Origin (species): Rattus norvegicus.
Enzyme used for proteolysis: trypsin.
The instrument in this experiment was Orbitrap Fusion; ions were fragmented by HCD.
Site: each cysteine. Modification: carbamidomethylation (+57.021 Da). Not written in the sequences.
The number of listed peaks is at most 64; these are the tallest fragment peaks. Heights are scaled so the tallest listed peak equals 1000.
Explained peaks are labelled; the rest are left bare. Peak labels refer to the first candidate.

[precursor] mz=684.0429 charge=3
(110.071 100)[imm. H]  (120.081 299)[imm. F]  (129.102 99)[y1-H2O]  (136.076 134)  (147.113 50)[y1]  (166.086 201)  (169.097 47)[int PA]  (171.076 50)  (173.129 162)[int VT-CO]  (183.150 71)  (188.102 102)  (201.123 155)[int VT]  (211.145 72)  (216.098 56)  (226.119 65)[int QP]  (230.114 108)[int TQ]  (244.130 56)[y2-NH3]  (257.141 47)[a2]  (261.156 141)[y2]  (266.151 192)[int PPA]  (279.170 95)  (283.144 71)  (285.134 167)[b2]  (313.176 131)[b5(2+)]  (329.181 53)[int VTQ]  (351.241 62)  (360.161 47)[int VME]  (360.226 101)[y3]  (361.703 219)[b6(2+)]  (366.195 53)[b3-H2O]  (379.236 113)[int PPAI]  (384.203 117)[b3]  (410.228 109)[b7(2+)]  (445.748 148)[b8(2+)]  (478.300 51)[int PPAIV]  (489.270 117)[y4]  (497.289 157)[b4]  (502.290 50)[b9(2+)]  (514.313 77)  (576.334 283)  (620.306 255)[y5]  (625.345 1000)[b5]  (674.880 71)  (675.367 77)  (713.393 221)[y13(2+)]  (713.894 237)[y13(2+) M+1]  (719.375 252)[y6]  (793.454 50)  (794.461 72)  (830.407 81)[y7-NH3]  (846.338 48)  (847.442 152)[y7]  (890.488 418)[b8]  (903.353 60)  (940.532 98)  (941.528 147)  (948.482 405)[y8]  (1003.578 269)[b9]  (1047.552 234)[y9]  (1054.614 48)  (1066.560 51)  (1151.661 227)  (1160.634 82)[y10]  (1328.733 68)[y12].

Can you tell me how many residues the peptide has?
Number of residues: 18.

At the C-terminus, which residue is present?
Residue: lysine (K).

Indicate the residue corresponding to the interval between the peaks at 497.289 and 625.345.
The observed gap, 128.056, agrees with the residue mass of glutamine (Q), 128.059.

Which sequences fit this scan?
HFVLQPPAIVTQVMEVNK [99%]

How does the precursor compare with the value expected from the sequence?
The theoretical value, m/z 684.0433, yields a relative error of -0.6 ppm.

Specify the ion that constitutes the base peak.
What appears at m/z 625.345 is b5, namely the first 5 residues (HFVLQ), charge 1+.

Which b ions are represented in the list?
b2, b3, b4, b5, b6, b7, b8 and b9.